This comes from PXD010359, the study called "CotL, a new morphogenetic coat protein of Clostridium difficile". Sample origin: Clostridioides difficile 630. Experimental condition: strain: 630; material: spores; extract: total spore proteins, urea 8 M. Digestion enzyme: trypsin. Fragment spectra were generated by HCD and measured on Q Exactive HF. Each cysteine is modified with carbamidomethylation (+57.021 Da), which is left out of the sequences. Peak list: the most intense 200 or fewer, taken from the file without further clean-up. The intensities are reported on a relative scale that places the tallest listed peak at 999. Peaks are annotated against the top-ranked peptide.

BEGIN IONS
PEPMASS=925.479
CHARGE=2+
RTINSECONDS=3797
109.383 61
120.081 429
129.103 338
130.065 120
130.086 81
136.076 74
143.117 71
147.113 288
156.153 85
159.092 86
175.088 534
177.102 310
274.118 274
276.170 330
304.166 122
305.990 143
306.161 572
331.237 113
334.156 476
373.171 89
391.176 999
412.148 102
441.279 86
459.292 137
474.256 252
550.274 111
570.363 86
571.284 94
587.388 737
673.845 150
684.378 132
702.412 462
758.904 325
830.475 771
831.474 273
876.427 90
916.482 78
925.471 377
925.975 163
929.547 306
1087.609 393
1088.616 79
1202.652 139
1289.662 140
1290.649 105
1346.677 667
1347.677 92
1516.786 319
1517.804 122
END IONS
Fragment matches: 147.113 = y_1, 331.237 = y_3, 459.292 = y_4, 587.388 = y_5, 702.412 = y_6, 830.475 = y_8, 929.547 = y_9, 1087.609 = y_11, 1202.652 = y_12, 1289.662 = y_13, 1346.677 = y_14, 673.845 = y_14++, 1516.786 = y_16, 758.904 = y_16++, 334.156 = b_2, 391.176 = b_3, 129.103 = y_1-H2O, 130.086 = y_1-NH3, 441.279 = y_4-H2O, 570.363 = y_5-NH3, 373.171 = b_3-H2O, 306.161 = a_2, 916.482 = prec-H2O++, 925.471 = prec++, 120.081 = Imm-F, 159.092 = Imm-W, 831.474 = y_8 iso1, 925.975 = prec++ iso1, 1088.616 = y_11 iso1, 1347.677 = y_14 iso1
Peptide call: FWGLGSDGTVGAN[Deamidated]KQAIK
Match confidence: very strong, 99%
Calculated monoisotopic mass: 1848.9370 Da
Cleavages seen: 13 of 17
From protein: Pyruvate:ferredoxin oxidoreductase (pfo, Q183B6)
Species: Clostridioides difficile
Observed mass: 1848.943 Da